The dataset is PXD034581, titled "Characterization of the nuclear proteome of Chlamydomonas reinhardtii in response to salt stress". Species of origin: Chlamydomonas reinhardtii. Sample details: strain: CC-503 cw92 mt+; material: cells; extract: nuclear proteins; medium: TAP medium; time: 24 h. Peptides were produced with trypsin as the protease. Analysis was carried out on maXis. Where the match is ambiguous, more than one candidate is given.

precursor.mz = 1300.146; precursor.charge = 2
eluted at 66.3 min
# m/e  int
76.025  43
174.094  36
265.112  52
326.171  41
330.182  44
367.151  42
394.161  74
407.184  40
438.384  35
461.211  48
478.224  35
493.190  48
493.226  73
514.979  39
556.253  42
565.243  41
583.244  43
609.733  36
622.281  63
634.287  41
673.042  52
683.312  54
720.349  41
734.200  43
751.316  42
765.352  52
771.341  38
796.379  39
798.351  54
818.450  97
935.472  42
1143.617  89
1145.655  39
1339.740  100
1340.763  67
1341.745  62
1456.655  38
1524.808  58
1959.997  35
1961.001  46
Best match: TYEVFASNYGQPVPLDETSQLIK (prob. 0.90)
PTMs: none; Formula: C118H179N27O39; Monoisotopic mass: 2598.2853 Da; Share of listed intensity explained: 43%; Bonds covered: 9 of 22; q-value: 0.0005; Protein: Uncharacterized protein (CHLRE_10g446900v5, A0A2K3DAW8); Protein's organism: Chlamydomonas reinhardtii; Precursor neutral mass: 2598.277 Da
Matched peaks:
818.450: y7+
1143.617: y10+
1339.740: y12+
1524.808: y14+
1959.997: y18+
265.112: b2+
394.161: b3+
493.226: b4+
798.351: b7+
1456.655: b13+
622.281: b5-H2O+
326.171: int(PLD)
556.253: int(PLDET)
1961.001: y18+ isotope